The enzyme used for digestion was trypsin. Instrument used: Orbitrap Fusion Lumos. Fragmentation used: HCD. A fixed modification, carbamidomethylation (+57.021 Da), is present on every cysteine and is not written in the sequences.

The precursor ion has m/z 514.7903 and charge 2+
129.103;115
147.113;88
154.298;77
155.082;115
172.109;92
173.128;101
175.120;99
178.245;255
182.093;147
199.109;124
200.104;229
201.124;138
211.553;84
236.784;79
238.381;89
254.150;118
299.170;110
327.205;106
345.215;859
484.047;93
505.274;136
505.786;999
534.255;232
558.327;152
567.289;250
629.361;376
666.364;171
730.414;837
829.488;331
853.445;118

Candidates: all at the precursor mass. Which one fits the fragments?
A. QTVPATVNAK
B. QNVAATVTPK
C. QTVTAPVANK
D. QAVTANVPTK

Answer D: QAVTANVPTK.

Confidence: firm
Annotation: 129.103: y1-H2O, 147.113: y1, 172.109: a2, 173.128: VT-CO internal, 182.093: b2-H2O, 199.109: PT internal, 200.104: b2, 201.124: VT internal, 299.170: b3, 327.205: y3-H2O, 345.215: y3, 505.786: precursor-H2O^2, 558.327: y5, 567.289: b6-H2O, 629.361: y6, 666.364: b7-H2O, 730.414: y7, 829.488: y8